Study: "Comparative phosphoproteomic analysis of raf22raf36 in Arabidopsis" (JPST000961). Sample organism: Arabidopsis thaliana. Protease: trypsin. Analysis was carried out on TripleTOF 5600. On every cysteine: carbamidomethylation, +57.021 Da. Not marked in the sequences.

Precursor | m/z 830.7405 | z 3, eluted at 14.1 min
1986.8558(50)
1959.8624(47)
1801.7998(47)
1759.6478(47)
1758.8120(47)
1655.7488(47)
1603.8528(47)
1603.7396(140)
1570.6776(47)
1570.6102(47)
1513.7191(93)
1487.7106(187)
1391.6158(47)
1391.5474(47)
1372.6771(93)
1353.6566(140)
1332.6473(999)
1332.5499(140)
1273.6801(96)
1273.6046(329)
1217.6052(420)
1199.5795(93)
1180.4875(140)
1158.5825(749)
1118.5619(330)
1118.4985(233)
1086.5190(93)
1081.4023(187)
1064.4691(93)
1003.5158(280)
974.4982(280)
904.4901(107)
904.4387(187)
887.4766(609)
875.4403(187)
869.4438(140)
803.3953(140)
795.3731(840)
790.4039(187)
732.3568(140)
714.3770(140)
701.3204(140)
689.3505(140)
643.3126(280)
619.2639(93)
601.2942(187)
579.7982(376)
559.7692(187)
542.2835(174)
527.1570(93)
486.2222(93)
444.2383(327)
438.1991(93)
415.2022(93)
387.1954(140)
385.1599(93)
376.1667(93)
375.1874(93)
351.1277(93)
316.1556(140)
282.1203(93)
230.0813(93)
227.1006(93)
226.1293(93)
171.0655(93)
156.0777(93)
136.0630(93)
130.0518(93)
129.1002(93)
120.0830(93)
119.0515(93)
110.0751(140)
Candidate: DKPDYLATVDVDPSSPTFSSVIH
Conf.: 0.99
Mods: none; Molecular formula: C111H168N26O39; Monoisotopic mass: 2489.1962 Da; Backbone bonds with an ion: 14 of 22; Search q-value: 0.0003; Measured neutral mass: 2489.200 Da; Peptide ends: one end was not made by the enzyme; Stretches of unproven order: D1-Y5, P13-S14, S19-I22
Fragment assignments:
120.0830 → F immonium
156.0777 → y1
227.1006 → b2-NH3
438.1991 → b4-H2O
444.2383 → y8²⁺
542.2835 → y5
559.7692 → b10²⁺
579.7982 → y11²⁺
619.2639 → b5
689.3505 → y6
732.3568 → b6
790.4039 → y7
803.3953 → b7
869.4438 → y8-H2O
887.4766 → y8
904.4387 → b8
974.4982 → y9
1003.5158 → b9
1158.5825 → y11
1199.5795 → b11-H2O
1217.6052 → b11
1273.6046 → y12
1332.6473 → b12
1372.6771 → y13
1487.7106 → y14
1603.7396 → b15